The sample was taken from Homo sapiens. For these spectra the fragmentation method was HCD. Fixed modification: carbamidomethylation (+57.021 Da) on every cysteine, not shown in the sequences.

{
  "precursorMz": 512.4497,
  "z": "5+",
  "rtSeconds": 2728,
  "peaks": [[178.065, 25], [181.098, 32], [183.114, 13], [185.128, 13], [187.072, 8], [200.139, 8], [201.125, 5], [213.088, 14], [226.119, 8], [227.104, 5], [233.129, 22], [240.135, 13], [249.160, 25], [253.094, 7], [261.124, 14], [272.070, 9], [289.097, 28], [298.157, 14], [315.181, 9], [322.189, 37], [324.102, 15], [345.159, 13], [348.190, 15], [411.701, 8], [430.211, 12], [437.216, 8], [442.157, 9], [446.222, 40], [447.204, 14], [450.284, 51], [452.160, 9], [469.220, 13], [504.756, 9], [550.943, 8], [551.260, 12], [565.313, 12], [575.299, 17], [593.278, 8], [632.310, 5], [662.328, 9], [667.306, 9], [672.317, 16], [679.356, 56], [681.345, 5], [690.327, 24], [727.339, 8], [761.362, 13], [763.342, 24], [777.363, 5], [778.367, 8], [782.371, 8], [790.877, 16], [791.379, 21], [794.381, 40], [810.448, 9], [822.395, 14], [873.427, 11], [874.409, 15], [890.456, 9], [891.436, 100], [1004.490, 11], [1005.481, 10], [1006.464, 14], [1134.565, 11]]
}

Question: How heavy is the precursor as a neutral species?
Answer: With 1.00728 as the proton mass, (m/z − 1.00728) × 5 = 2557.212 Da.

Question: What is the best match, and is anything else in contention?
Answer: {"IYCQVGEKPYWKDPN(deam)NDFRK": "95%", "IYCQVGEKPYWKDPNN(deam)DFRK": "5%"}

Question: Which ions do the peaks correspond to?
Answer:
- y3, 450.28
- y4, 565.31
- y5, 679.36
- y6, 794.38
- y7, 891.44
- y7^2, 446.22
- y8, 1006.46
- y9, 1134.57
- y12^2, 790.88
- y15^3, 632.31
- y18^3, 761.36
- y5-17, 662.33
- y6-17, 777.36
- y7-18, 873.43
- y7-17, 874.41
- y7-18^2, 437.22
- y12-17^2, 782.37
- a2, 249.16
- GE internal, 187.07
- DP internal, 213.09
- PY-28 internal, 233.13
- PY internal, 261.12
- CQ internal, 289.10
- WK internal, 315.18
- YC internal, 324.10
- WKD internal, 430.21
- DPN(deam)N internal, 442.16
- PYW internal, 447.20
- YCQ internal, 452.16
- KPYW internal, 575.30
- YWKD internal, 593.28
- PYWKD internal, 690.33
- y12^2 13C, 791.38

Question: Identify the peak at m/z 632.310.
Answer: m/z: 632.310 | Ion: y15^3 | Description: the last 15 residues (GEKPYWKDPNNDFRK), charge 3+

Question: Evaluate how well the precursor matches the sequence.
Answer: m/z calculated: 512.4485. Resulting error: +2.4 ppm.